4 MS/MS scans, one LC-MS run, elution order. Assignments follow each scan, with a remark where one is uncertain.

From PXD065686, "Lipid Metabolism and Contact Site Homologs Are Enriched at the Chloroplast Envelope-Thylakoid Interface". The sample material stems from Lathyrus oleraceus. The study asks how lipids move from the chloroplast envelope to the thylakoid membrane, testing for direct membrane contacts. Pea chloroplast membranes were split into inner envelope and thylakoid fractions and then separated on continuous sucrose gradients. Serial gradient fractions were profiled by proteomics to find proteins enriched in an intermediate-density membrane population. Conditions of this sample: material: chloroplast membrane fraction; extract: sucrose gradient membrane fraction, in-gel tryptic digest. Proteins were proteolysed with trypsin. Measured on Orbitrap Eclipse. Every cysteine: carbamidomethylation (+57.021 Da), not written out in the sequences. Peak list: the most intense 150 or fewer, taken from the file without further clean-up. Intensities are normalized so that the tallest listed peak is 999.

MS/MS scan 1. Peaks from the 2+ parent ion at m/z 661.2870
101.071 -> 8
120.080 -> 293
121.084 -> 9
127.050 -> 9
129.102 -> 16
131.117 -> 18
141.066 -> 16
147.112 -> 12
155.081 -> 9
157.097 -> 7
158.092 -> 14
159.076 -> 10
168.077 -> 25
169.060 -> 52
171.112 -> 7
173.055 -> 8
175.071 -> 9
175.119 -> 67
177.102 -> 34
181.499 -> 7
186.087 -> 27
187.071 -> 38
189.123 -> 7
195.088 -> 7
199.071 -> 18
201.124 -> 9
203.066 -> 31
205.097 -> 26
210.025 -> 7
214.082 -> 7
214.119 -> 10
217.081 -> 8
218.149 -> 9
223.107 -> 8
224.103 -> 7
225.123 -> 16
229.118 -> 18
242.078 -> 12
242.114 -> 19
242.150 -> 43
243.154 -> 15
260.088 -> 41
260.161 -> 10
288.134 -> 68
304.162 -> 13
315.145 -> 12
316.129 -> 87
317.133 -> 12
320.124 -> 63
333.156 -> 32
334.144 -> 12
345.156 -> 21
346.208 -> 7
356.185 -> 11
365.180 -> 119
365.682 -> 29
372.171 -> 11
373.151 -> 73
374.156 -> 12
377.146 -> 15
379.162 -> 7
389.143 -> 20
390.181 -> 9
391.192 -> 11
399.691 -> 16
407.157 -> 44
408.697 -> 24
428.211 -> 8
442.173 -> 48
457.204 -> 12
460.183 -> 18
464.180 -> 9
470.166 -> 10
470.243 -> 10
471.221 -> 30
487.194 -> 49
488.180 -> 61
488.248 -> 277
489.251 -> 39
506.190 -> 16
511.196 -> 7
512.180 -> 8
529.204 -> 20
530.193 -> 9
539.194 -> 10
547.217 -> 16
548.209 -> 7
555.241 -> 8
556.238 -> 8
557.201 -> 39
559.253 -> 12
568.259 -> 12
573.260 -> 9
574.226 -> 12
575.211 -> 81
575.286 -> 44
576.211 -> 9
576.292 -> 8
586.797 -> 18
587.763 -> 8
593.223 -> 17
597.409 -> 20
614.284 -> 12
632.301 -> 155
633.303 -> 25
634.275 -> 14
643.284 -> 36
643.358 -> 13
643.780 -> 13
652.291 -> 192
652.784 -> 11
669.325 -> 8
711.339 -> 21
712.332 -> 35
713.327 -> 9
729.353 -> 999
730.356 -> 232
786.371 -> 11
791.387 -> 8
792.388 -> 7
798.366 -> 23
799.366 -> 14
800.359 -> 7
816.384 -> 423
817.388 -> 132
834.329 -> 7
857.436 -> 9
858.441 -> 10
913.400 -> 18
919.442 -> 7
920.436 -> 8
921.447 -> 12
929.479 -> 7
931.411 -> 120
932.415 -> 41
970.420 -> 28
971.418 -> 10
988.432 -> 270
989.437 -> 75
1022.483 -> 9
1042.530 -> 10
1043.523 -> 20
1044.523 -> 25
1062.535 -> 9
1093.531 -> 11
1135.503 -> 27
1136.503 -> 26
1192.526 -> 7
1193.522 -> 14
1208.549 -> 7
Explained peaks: no ion series assigned
Match: none found

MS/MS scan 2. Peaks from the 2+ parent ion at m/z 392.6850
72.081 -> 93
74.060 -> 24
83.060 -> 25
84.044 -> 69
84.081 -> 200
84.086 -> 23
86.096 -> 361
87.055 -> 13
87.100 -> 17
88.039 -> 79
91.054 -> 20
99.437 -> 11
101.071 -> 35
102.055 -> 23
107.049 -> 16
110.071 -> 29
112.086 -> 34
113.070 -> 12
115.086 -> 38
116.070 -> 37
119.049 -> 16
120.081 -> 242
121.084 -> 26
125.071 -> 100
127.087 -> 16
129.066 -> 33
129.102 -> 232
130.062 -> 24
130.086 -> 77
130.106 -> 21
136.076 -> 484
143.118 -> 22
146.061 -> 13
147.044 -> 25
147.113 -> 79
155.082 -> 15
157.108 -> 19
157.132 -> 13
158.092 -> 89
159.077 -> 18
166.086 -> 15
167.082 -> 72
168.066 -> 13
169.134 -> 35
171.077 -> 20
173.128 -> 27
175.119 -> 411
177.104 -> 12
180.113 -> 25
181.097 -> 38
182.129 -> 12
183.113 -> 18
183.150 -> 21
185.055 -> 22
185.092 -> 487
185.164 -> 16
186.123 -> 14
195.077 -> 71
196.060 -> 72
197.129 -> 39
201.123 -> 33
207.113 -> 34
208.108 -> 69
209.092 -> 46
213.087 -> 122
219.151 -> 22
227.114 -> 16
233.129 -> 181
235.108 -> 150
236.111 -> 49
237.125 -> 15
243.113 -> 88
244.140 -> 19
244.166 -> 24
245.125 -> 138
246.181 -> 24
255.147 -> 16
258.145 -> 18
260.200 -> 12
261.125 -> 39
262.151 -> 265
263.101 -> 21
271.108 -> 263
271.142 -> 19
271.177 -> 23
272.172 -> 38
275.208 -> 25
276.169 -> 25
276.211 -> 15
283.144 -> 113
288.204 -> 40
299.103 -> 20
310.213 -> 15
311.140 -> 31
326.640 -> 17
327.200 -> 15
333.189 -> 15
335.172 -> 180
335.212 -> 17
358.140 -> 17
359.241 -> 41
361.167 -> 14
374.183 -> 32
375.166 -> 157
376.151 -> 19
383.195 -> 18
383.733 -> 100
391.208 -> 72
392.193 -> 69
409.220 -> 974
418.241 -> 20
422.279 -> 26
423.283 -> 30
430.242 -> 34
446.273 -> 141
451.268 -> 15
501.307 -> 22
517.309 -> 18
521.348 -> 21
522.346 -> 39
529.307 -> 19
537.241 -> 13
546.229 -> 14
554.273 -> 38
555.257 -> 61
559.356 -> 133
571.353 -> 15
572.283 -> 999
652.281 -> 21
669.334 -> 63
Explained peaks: no ion series assigned
Match: unidentified

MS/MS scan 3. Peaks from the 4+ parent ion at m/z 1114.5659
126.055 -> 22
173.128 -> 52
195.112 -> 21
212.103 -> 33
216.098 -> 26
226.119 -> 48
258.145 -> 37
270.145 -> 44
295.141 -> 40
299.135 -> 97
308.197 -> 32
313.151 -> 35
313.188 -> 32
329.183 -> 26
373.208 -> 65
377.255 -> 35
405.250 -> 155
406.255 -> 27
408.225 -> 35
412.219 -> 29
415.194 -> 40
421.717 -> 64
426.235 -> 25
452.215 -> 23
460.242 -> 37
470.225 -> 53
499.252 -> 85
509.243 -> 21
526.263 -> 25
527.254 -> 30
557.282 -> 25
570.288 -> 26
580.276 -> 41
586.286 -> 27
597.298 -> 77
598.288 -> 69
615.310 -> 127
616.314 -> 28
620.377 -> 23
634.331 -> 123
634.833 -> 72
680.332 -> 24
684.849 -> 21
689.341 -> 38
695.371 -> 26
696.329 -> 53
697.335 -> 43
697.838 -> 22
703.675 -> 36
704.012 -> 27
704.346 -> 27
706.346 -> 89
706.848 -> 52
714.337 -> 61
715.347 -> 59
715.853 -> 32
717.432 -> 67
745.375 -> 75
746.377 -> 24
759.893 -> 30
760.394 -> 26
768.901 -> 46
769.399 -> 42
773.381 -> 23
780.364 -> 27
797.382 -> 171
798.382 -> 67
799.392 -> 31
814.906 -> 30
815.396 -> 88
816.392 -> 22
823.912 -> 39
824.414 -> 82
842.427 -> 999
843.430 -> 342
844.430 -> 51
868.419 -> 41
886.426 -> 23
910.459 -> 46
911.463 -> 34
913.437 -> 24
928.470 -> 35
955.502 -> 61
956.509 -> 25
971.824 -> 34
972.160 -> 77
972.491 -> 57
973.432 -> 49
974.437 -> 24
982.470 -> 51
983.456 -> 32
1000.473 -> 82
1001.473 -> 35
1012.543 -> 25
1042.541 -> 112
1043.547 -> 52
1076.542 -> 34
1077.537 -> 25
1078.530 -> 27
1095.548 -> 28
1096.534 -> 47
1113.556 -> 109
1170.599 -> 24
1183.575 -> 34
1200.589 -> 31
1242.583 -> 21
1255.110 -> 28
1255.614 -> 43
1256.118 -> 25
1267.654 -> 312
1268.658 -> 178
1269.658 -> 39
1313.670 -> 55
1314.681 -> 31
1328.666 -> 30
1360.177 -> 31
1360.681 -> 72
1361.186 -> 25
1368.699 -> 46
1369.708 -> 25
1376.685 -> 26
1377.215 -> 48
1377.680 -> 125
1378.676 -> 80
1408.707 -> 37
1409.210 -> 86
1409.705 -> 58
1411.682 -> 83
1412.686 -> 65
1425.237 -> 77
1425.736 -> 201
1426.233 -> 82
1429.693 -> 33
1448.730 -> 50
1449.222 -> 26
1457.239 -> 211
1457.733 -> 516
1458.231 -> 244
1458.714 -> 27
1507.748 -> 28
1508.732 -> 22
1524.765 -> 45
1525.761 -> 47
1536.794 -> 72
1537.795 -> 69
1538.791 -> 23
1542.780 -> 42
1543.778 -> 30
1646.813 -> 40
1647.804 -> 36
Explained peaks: no ion series assigned
Match: unidentified

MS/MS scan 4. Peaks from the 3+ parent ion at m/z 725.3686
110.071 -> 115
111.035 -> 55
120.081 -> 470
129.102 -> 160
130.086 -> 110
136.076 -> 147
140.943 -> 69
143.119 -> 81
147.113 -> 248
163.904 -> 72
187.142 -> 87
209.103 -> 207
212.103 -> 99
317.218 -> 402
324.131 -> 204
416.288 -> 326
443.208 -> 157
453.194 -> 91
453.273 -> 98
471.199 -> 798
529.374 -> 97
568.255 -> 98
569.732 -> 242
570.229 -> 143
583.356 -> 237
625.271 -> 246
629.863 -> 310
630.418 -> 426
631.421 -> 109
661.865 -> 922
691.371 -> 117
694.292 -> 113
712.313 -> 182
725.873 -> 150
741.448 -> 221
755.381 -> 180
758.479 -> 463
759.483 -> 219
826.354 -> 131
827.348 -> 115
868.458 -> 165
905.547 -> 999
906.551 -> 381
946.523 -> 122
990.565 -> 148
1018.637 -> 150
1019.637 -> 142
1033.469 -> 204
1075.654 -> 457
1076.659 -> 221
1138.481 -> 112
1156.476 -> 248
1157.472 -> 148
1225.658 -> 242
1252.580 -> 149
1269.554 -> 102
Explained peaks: no ion series assigned
Match: unknown